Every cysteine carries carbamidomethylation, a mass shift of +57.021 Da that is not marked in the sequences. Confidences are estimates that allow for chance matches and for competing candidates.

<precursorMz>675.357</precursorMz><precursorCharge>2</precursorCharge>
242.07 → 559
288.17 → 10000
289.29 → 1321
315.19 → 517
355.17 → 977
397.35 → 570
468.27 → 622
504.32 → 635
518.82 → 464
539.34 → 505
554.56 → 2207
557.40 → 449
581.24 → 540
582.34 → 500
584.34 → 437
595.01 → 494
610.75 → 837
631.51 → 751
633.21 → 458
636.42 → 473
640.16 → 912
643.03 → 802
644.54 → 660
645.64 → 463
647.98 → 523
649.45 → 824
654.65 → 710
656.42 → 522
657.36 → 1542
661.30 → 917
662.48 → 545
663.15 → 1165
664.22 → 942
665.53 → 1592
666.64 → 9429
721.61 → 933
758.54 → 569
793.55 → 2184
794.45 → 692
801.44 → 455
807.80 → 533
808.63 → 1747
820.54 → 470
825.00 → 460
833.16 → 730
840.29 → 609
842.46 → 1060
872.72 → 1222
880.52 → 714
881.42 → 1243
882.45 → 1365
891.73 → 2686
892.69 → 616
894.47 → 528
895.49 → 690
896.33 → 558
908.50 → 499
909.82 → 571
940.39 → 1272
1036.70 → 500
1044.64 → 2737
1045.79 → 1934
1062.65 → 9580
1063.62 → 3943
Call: not identified
Neutral mass: 1348.699 Da

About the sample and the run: Material from Mus musculus was analysed. Sample details: strain: 4T1; material: extracellular vesicles; treatment: paclitaxel; time: 72 h; medium: EV-depleted medium with 5% FBS. Note that the instrument was LTQ Orbitrap Elite. Expect fragment mass errors of up to 0.5 m/z.